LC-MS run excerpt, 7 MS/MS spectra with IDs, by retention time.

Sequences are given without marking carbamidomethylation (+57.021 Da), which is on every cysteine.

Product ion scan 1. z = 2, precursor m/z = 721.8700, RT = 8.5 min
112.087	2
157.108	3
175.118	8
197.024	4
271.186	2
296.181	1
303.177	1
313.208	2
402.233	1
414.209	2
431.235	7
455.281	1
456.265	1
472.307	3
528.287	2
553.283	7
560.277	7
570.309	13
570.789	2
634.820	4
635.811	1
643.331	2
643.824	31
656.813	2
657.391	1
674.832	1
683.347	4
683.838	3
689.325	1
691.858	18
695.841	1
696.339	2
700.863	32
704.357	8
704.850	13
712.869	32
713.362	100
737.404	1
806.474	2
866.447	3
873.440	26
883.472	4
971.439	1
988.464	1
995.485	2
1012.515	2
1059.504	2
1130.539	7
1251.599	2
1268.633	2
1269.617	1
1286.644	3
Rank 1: RRAADALEEQQR (0.90)
Bonds covered: 10 of 11 | Species: Homo sapiens
Assignments:
- parent-NH3^2, 713.362
- parent-H2O^2, 712.869
- y11^2, 643.824
- y7, 873.440
- b5, 570.309
- y1, 175.118
- y4, 560.277
- b5-NH3, 553.283
- y3, 431.235
- y10, 1130.539
- b8, 883.472
- b11^2, 634.820
- y1-H2O, 157.108
- b8-NH3, 866.447
- y11, 1286.644
- immonium R-NH3, 112.087
- b11, 1268.633
- b9-NH3, 995.485
- b2, 313.208
- b11-NH3, 1251.599
- b9, 1012.515
- b10^2, 570.789
- y3-NH3, 414.209
- y9, 1059.504
- b4, 455.281
- y11-NH3, 1269.617
- b2-NH3, 296.181
- y8, 988.464
- y5, 689.325
- y2, 303.177
- b7-NH3, 737.404
- y8-NH3, 971.439

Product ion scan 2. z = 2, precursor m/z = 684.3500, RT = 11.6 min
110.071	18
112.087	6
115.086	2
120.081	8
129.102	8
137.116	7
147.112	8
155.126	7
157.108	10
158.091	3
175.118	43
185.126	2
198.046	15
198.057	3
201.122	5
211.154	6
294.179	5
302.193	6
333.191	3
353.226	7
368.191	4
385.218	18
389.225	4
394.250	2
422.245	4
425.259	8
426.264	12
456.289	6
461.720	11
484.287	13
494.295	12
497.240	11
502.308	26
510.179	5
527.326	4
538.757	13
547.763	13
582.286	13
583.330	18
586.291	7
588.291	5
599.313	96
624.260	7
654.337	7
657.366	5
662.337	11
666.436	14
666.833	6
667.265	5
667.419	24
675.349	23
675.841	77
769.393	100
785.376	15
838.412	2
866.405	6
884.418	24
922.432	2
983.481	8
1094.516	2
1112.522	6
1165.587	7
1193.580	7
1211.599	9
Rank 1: RVEVN(deam)GEHATVR (0.99)
Bonds covered: 10 of 11 | Species: Homo sapiens
Assignments:
- y7, 769.393
- b5, 599.313
- parent-NH3^2, 675.841
- y1, 175.118
- y8, 884.418
- parent-H2O^2, 675.349
- y5, 583.330
- b3, 385.218
- immonium H, 110.071
- b7, 785.376
- b10^2, 547.763
- b10-H2O^2, 538.757
- b4, 484.287
- b5-NH3, 582.286
- b9^2, 497.240
- b8^2, 461.720
- y1-H2O, 157.108
- y11, 1211.599
- y9, 983.481
- a11, 1165.587
- b11, 1193.580
- y8-H2O, 866.405
- y10, 1112.522
- immonium R-NH3, 112.087
- a4, 456.289
- b11-H2O^2, 588.291
- int(TV), 201.122
- b3-NH3, 368.191
- y1-NH3, 158.091
- b10, 1094.516
- b8, 922.432

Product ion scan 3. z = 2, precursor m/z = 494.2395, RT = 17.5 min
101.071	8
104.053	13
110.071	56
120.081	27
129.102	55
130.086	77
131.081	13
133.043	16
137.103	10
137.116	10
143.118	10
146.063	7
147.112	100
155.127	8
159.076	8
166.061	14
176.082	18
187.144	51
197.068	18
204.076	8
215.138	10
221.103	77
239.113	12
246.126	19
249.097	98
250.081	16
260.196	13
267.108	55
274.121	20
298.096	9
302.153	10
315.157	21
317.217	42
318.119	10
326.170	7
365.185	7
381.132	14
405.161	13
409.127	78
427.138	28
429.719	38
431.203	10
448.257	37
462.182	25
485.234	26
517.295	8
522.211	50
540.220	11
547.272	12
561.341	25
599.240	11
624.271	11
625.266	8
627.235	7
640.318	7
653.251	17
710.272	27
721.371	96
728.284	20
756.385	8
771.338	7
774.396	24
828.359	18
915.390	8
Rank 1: EHCLMGIK (0.99)
Bonds covered: 7 of 7 | Species: Homo sapiens
Assignments:
- y1, 147.112
- b2-H2O, 249.097
- y6, 721.371
- b3-H2O, 409.127
- y1-NH3, 130.086
- immonium H, 110.071
- b2, 267.108
- y1-H2O, 129.102
- b4-H2O, 522.211
- y3, 317.217
- y7^2, 429.719
- y4, 448.257
- b3, 427.138
- b6-H2O, 710.272
- parent-H2O^2, 485.234
- y5, 561.341
- int(CLMG), 462.182
- int(CL), 274.121
- b6, 728.284
- int(CL-CO), 246.126
- b5-H2O, 653.251
- immonium C(cam), 133.043
- int(CLM), 405.161
- immonium M, 104.053
- y2, 260.196
- a2, 239.113
- b4, 540.220
- int(LMG), 302.153
- int(HC), 298.096

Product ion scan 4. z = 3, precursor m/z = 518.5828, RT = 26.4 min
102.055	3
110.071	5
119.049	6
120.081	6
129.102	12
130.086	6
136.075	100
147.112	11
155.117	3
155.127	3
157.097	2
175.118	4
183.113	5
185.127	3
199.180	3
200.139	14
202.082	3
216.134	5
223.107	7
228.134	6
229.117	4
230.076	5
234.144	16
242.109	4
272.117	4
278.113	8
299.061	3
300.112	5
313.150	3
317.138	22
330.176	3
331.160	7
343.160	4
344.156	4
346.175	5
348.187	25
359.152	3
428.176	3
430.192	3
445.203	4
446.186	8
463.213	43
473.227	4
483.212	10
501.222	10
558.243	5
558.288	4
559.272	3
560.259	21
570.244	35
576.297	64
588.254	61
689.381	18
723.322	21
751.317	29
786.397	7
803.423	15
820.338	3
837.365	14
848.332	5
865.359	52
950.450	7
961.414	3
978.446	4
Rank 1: RCPSSYNILDNSK (0.99)
Bonds covered: 10 of 12 | Species: Homo sapiens
Assignments:
- immonium Y, 136.075
- y5, 576.297
- b5, 588.254
- b7, 865.359
- y4, 463.213
- b5-H2O, 570.244
- b6, 751.317
- y3, 348.187
- b2, 317.138
- a5, 560.259
- a6, 723.322
- y6, 689.381
- y2, 234.144
- y7, 803.423
- int(NI-CO), 200.139
- a7, 837.365
- y1-H2O, 129.102
- y1, 147.112
- b4, 501.222
- b4-H2O, 483.212
- y4-NH3, 446.186
- int(YN), 278.113
- y7-NH3, 786.397
- y3-NH3, 331.160
- a8, 950.450
- y4-H2O^2, 223.107
- int(NI), 228.134
- y1-NH3, 130.086
- y2-H2O, 216.134
- int(DN), 230.076
- b2-NH3, 300.112
- b7-NH3, 848.332
- b4-H2O^2, 242.109
- a4, 473.227
- y5-H2O, 558.288
- b8, 978.446
- int(LD), 229.117
- int(LDN), 343.160
- y4-H2O, 445.203
- int(NS), 202.082
- y5-NH3, 559.272
- b8-NH3, 961.414
- y3-H2O, 330.176
- int(LDNS), 430.192

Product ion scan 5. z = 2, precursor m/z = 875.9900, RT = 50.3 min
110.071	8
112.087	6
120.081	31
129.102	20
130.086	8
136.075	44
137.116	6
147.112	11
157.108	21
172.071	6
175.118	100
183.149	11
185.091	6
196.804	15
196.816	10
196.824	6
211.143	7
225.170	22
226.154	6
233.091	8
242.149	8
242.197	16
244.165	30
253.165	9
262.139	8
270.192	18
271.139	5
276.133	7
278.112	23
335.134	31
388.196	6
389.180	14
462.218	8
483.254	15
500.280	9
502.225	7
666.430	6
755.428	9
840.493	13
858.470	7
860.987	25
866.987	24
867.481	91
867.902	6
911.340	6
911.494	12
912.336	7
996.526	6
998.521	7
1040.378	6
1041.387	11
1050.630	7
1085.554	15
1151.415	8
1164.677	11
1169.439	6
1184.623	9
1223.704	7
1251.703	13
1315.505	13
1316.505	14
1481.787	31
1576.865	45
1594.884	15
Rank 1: RIPSIVSSPLNSPLDR (0.99)
Bonds covered: 10 of 15 | Species: Homo sapiens
Assignments:
- y1, 175.118
- parent-NH3^2, 867.481
- b15, 1576.865
- y14, 1481.787
- parent-H2O^2, 866.987
- y1-H2O, 157.108
- b2, 270.192
- a2, 242.197
- y15, 1594.884
- y10, 1085.554
- y4-NH3, 483.254
- b12, 1251.703
- b8, 840.493
- y8, 911.494
- int(IP-CO), 183.149
- b11, 1164.677
- y4, 500.280
- b2-NH3, 253.165
- y11, 1184.623
- int(IP), 211.143
- a12, 1223.704
- b10, 1050.630
- y9, 998.521
- immonium R-NH3, 112.087
- b6, 666.430
- int(PS), 185.091

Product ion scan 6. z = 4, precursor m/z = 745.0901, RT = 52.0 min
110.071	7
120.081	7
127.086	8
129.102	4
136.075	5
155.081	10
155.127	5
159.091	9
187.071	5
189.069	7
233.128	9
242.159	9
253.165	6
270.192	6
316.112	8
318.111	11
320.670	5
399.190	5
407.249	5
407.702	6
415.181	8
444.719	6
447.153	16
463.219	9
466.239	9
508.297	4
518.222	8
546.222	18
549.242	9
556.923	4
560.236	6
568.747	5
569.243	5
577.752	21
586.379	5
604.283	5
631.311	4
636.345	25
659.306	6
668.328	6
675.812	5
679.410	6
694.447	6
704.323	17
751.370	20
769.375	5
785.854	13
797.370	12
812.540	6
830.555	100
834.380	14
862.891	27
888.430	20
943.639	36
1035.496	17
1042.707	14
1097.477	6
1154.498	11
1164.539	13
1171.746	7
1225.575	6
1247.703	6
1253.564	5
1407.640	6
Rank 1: LRHTCEQGDGVGPYGWEFHDGLSFGR (0.99)
Bonds covered: 19 of 25 | Species: Homo sapiens
Assignments:
- y15^2, 862.891
- y6, 636.345
- b10^2, 577.752
- y8, 888.430
- y7, 751.370
- y9, 1035.496
- b13^2, 704.323
- y14^2, 834.380
- b14^2, 785.854
- y10, 1164.539
- b6, 797.370
- b10, 1154.498
- int(GP), 155.081
- immonium W, 159.091
- b9^2, 549.242
- b7^2, 463.219
- y4, 466.239
- b2-NH3^2, 127.086
- immonium H, 110.071
- immonium F, 120.081
- b13, 1407.640
- b9, 1097.477
- b2-NH3, 253.165
- b2, 270.192
- b5, 668.328
- y8^2, 444.719
- a11, 1225.575
- immonium Y, 136.075
- b10-NH3^2, 569.243
- a6, 769.375
- b10-H2O^2, 568.747
- b6^2, 399.190
- b3, 407.249
- y11^2, 675.812
- b11, 1253.564
- b4, 508.297

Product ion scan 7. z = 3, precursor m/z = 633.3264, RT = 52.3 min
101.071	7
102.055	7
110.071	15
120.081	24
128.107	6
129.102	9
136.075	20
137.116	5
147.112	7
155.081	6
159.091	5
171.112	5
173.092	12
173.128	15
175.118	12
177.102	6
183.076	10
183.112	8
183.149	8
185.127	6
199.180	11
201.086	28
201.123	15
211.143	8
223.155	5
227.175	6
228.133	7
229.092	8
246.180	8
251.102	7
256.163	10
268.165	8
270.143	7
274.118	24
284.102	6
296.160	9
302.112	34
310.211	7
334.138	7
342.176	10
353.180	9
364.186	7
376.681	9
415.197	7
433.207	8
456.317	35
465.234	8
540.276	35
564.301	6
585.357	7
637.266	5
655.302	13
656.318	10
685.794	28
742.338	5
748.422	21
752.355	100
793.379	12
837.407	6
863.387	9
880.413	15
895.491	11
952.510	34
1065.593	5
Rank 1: VTSYIINNLQPDTTYR (0.90)
Bonds covered: 7 of 15 | Species: Homo sapiens
Assignments:
- y6, 752.355
- y4, 540.276
- immonium Y, 136.075
- y7, 880.413
- b2, 201.123
- a2, 173.128
- y5, 655.302
- y1, 175.118
- int(INN), 342.176
- y6^2, 376.681
- y7-NH3, 863.387
- b2-H2O, 183.112
- b4-H2O, 433.207
- int(TSYI), 465.234
- b3-H2O, 270.143
- int(SYI), 364.186
- immonium Q, 101.071
- b5, 564.301

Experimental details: Derived from Homo sapiens. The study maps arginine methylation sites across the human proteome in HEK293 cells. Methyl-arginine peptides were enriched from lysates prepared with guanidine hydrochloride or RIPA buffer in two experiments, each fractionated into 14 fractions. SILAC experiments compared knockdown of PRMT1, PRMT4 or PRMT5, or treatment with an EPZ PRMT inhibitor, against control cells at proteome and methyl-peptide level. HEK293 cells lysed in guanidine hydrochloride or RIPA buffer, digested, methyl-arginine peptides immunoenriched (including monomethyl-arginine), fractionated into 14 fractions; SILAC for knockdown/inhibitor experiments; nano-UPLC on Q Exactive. Sample conditions: strain: HEK293; material: cells; extract: total proteome; method: SILAC labelling; fraction: 08. The peptides come from proteins digested with trypsin. The technique used to fragment the peptides was HCD.